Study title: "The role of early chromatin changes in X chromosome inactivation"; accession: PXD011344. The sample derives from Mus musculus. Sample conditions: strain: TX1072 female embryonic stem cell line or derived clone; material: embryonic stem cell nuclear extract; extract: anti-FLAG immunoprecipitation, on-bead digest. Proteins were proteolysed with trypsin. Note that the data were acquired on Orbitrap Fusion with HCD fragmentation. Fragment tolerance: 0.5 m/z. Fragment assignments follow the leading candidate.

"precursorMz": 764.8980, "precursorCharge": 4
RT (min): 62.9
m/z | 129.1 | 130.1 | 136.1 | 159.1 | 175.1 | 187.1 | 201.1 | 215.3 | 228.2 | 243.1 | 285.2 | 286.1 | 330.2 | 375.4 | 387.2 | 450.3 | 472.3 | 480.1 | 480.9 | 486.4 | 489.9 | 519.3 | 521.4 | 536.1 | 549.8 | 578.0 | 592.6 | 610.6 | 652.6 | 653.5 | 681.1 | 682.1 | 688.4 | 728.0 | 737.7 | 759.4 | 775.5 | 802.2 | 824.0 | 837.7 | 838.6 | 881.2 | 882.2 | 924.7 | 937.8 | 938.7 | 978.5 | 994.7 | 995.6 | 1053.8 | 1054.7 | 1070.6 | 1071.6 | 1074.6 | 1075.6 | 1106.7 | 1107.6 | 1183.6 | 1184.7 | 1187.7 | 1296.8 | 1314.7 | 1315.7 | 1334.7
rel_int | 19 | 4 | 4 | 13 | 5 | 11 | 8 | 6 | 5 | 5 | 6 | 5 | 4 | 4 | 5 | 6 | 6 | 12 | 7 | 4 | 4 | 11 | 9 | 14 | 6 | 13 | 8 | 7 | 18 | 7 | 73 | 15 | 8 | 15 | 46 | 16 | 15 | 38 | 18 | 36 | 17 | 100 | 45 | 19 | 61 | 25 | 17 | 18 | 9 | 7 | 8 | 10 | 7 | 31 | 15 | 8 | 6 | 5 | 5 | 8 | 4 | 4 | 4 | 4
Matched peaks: imm(W) = 159.1, y1+ = 175.1, b2+ = 228.2, y4+ = 519.3, b9++ = 536.1, b10++ = 592.6, y12++ = 652.6, y13++ = 681.1, b13++ = 728.0, y14++ = 737.7, y15++ = 802.2, y16++ = 837.7, y17++ = 881.2, y18++ = 937.8, b9+ = 1070.6, b9+ iso1 = 1071.6, b11+ = 1296.8
Best hit: VKTLEEQNQLLSAELGGLRAQSGDASWR, good, 90%
Mods: none
Formula: C130H214N40O45
Theoretical neutral mass: 3055.5687 Da
Error: -1.9 ppm
Intensity explained: 49%
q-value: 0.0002
Source protein: Nestin (Nes, Q6P5H2)
Organism: Mus musculus
Measured neutral mass: 3055.563 Da
Order not shown by the fragments: V1-K2, T3-Q9, G17-D24, A25-W27